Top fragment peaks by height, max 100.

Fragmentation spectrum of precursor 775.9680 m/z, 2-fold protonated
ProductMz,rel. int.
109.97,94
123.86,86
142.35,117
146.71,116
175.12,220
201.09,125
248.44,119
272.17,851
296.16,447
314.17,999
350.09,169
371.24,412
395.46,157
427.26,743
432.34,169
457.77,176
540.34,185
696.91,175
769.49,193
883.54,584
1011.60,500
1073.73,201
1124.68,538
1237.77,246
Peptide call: [+42.0106]-ASILLQNATLLVPR, probability 99%
Modified residues: acetylation on the N-terminus
Molecular formula: C70H123N19O20
Precursor error: +1.5 ppm
Share of listed intensity explained: 79%
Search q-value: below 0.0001
Precursor neutral mass: 1549.921 Da
Residues whose order the peaks leave open: A1-S2, A8-L11
Ion assignments: y1 +R 175.12, y2 +P 272.17, y3 +V 371.24, y7 769.49, y8 +N 883.54, y9 +Q 1011.60, y10 +L 1124.68, y11 +L 1237.77, b2 +[+42.0106]-AS 201.09, b3 +I 314.17, b4 +L 427.26, b5 +L 540.34, b3-H2O 296.16

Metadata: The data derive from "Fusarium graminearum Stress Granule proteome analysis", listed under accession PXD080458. Sample: Fusarium graminearum. Recorded for this sample: extract: stress granule-enriched fraction. Digestion: trypsin. MS used: Q Exactive.